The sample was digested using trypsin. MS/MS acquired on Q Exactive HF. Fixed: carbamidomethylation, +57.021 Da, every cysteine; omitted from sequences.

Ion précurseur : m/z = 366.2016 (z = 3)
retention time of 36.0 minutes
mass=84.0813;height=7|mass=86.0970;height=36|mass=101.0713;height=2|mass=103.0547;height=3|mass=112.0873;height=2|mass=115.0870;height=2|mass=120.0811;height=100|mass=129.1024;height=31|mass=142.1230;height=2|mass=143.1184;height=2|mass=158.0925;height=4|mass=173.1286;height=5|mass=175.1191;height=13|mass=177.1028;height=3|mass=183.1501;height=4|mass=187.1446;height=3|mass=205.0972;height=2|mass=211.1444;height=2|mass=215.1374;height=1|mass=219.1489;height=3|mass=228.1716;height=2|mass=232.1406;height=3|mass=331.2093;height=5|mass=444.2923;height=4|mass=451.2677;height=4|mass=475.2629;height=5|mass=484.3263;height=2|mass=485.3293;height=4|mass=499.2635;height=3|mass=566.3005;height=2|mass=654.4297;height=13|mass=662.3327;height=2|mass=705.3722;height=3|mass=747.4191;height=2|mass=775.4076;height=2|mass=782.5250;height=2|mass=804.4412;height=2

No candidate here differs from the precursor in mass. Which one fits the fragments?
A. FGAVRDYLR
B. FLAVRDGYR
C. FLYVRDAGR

Selected: A, FGAVRDYLR.

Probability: 0.99
Peaks accounted for:
- y1 +R, 175.1191
- y3 +YL, 451.2677
- y4 +D, 566.3005
- y8^2, 475.2629
- b2 +FG, 205.0972
- y1-17, 158.0925
- y5-17, 705.3722
- y6-17, 804.4412
- a2, 177.1028
- L/I immonium, 86.0970
- R-17 immonium, 112.0873
- F immonium, 120.0811
Probable second peptide in the scan: ITVKPILVGR, 3+, precursor 365.91. Ions: b2 215.1374, y2 232.1406, y3 331.2093, y4 444.2923, y6 654.4297, y7 782.5250